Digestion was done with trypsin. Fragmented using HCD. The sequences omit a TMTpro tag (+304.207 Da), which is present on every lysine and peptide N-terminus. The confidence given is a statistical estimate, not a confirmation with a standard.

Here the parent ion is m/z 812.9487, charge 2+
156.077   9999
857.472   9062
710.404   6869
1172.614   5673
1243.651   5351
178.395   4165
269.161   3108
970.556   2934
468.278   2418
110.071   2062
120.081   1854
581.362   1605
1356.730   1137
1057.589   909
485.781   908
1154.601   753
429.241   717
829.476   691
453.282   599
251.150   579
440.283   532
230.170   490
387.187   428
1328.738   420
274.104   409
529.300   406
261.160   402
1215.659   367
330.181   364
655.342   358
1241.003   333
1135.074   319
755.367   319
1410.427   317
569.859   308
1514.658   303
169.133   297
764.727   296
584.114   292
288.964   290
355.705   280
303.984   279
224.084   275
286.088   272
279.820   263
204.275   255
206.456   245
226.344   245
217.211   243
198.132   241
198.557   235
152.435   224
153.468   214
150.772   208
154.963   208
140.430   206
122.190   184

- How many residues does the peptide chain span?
  The peptide is 11 residues long.

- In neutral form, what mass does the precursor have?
  Taking the proton mass 1.00728 off the m/z and then multiplying by 2 gives 1623.883 Da.

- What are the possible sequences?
  YLEFISDAIIH
Probability: 0.99

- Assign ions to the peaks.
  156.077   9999 y1
857.472   9062 b4
710.404   6869 b3
1172.614   5673 b7
1243.651   5351 b8
178.395   4165 unknown
269.161   3108 y2
970.556   2934 b5
468.278   2418 b1
110.071   2062 H immonium
120.081   1854 F immonium
581.362   1605 b2
1356.730   1137 b9
1057.589   909 b6
485.781   908 unknown
1154.601   753 b7-H2O
429.241   717 unknown
829.476   691 a4
453.282   599 y4
251.150   579 y2-H2O
440.283   532 a1
230.170   490 unknown
387.187   428 int. ISDA
1328.738   420 a9
274.104   409 int. SDA
529.300   406 unknown
261.160   402 int. FI
1215.659   367 a8
330.181   364 unknown
655.342   358 y6
1241.003   333 unknown
1135.074   319 unknown
755.367   319 unknown
1410.427   317 unknown
569.859   308 unknown
1514.658   303 unknown
169.133   297 unknown
764.727   296 unknown
584.114   292 unknown
288.964   290 unknown
355.705   280 unknown
303.984   279 unknown
224.084   275 unknown
286.088   272 unknown
279.820   263 unknown
204.275   255 unknown
206.456   245 unknown
226.344   245 unknown
217.211   243 unknown
198.132   241 unknown
198.557   235 unknown
152.435   224 unknown
153.468   214 unknown
150.772   208 unknown
154.963   208 unknown
140.430   206 unknown
122.190   184 unknown